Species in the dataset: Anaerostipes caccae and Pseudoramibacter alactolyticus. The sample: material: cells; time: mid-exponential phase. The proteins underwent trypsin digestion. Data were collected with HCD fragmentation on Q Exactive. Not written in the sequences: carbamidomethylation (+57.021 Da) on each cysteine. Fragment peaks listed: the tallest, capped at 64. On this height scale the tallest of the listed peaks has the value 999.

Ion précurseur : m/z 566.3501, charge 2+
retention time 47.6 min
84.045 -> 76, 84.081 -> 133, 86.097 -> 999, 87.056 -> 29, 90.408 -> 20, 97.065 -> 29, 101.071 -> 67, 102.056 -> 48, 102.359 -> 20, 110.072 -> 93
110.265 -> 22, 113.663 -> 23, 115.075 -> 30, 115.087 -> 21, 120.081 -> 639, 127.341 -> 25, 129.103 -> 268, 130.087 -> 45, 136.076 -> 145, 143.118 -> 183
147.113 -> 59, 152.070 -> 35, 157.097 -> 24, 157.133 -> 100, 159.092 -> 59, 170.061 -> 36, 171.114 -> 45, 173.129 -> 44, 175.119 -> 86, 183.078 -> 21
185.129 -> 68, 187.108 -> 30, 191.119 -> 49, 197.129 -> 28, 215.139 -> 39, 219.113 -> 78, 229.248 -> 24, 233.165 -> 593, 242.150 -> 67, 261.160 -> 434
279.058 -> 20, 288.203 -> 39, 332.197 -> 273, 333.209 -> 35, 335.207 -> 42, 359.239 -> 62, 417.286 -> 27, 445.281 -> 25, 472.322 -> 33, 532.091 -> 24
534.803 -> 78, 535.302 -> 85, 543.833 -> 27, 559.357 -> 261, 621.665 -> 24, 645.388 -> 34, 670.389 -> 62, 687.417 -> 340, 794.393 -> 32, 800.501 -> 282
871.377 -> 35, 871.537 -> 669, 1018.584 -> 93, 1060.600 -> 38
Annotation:
m/z 84.045: immonium Q-NH3
m/z 86.097: immonium L/I
m/z 101.071: immonium Q
m/z 120.081: immonium F
m/z 157.133: internal AL-CO
m/z 175.119: y1
m/z 185.129: internal AL
m/z 191.119: internal FA-CO
m/z 219.113: internal FA
m/z 233.165: a2
m/z 242.150: internal LQ
m/z 261.160: b2
m/z 288.203: y2
m/z 332.197: b3
m/z 335.207: y6-H2O^2+
m/z 359.239: y3
m/z 417.286: a4
m/z 445.281: b4
m/z 472.322: y4
m/z 559.357: y5
m/z 670.389: y6-NH3
m/z 687.417: y6
m/z 800.501: y7
m/z 871.537: y8
Sequence: LFALQSIAIR (confident, 99%)
Formula: C53H90N14O13; Calculated mass: 1130.6812 Da; Share of listed intensity explained: 72%; Backbone bonds with an ion: 8 of 9; Protein: Cytidylate kinase-like family protein (ANACAC_00990, B0MBG9); Residues: 95-104; Protein's organism: Anaerostipes caccae; Measured neutral mass: 1130.686 Da